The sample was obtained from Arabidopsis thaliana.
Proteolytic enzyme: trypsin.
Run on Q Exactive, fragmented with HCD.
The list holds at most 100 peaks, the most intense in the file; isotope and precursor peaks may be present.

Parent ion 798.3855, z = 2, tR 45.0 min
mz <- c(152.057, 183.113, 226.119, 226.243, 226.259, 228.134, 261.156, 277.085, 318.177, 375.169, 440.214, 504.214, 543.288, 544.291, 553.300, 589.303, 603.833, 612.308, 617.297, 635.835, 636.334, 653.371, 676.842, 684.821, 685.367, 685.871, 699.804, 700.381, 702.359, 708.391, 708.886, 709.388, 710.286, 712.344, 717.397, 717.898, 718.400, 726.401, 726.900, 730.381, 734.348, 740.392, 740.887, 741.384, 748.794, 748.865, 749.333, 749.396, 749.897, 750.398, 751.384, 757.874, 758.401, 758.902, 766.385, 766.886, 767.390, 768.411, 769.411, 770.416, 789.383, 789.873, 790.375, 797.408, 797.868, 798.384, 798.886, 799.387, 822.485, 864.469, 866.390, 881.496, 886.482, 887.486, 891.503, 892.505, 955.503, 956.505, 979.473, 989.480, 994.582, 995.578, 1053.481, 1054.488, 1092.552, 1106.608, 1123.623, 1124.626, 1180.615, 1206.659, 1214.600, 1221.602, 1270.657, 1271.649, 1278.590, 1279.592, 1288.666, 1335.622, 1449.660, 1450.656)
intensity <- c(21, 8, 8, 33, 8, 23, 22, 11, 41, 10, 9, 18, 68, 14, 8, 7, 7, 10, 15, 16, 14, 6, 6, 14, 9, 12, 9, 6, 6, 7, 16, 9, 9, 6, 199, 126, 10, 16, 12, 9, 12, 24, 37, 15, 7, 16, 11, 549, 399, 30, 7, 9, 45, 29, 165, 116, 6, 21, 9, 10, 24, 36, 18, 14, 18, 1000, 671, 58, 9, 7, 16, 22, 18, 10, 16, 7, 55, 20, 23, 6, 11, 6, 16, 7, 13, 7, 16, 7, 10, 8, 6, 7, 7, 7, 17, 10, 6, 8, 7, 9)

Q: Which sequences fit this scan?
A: GAVM(ox)EILRS(ph)PQGNK
How sure: firm
Other candidates: none in contention

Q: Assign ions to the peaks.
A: 261.156 y2; 318.177 y3; 543.288 y5; 710.286 y6; 866.390 y7; 979.473 y8; 1092.552 y9; 1221.602 y10; 684.821 y11(2+); 734.348 y12(2+); 228.134 b3; 375.169 b4; 504.214 b5; 617.297 b6; 730.381 b7; 886.482 b8; 1053.481 b9; 1278.590 b11; 1335.622 b12; 1449.660 b13; 612.308 y6-H3PO4; 768.411 y7-H3PO4; 881.496 y8-H3PO4; 994.582 y9-H3PO4; 1123.623 y10-H3PO4; 1270.657 y11-H3PO4; 635.835 y11-H3PO4(2+); 685.367 y12-H3PO4(2+); 702.359 y12-CH4SO(2+); 440.214 b5-CH4SO; 553.300 b6-CH4SO; 822.485 b8-CH4SO; 955.503 b9-H3PO4; 989.480 b9-CH4SO; 1180.615 b11-H3PO4; 1214.600 b11-CH4SO; 589.303 a6; 749.396 parent-H3PO4(2+); 766.385 parent-CH4SO(2+); 789.383 parent-H2O(2+); 789.873 parent-NH3(2+); 798.384 parent(2+); 226.119 internal PQ; 277.085 internal M(ox)E; 544.291 y5 isotope; 636.334 y11-H3PO4(2+) isotope; 685.871 y12-H3PO4(2+) isotope; 749.897 parent-H3PO4(2+) isotope; 750.398 parent-H3PO4(2+) 2nd isotope; 766.886 parent-CH4SO(2+) isotope; 767.390 parent-CH4SO(2+) 2nd isotope; 769.411 y7-H3PO4 isotope; 790.375 parent-NH3(2+) isotope; 798.886 parent(2+) isotope; 799.387 parent(2+) 2nd isotope; 887.486 b8 isotope; 956.505 b9-H3PO4 isotope; 995.578 y9-H3PO4 isotope; 1054.488 b9 isotope; 1124.626 y10-H3PO4 isotope; 1271.649 y11-H3PO4 isotope; 1279.592 b11 isotope; 1450.656 b13 isotope

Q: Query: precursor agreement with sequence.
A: Taking 798.3842 as the calculated m/z, the error equals +1.6 ppm.

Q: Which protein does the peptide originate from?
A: Putative extensin (At2g46630, Q9ZNU3), residues 273 to 286 (not unique: other genes encoding it, 1).